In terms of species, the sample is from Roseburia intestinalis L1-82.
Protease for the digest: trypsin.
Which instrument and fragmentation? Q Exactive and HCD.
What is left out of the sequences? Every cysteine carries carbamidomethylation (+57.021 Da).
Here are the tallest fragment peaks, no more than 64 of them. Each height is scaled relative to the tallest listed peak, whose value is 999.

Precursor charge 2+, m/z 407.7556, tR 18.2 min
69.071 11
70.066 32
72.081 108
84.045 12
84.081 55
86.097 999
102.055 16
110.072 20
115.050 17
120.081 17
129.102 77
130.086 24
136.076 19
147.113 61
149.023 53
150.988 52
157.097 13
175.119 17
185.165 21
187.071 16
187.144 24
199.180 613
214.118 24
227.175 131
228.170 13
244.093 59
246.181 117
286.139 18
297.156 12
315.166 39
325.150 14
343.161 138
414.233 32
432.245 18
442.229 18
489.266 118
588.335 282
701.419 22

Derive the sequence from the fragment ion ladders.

Precursor m/z 407.7556 at 2+ works out to 813.497 Da neutral mass.

y ladder (C-terminus first), start = water + proton (19.018):
y1 147.113: +128.095 = K
y2 246.181: +99.068 = V
y? 432.245: +186.064 = maybe W, or A + D, or E + G; order not shown
y? 489.266: +57.021 = G
y? 588.335: +99.069 = V
y? 701.419: +113.084 = L/I
How far from the last y ion to MH+? 113.08 = L/I

Partial sequence: LLVG[gap 186.064]VK. Read L as L or I.

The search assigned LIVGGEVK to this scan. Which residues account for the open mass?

186.064 = GE (calculated 186.064)
Calculated mass 813.496 Da; observed 813.497 Da.

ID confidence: confident
Assignments: 147.113: y1+ | 246.181: y2+ | 432.245: y4+ | 489.266: y5+ | 588.335: y6+ | 701.419: y7+ | 227.175: b2+ | 129.102: y1-H2O+ | 130.086: y1-NH3+ | 228.170: y2-H2O+ | 414.233: y4-H2O+ | 199.180: a2+ | 115.050: int GG | 157.097: int VG | 187.071: int GE | 214.118: int VGG | 244.093: int GGE | 286.139: int GEV | 343.161: int VGGE | 72.081: V immonium | 84.045: E-H2O immonium | 84.081: K-NH3 immonium | 86.097: L/I immonium | 102.055: E immonium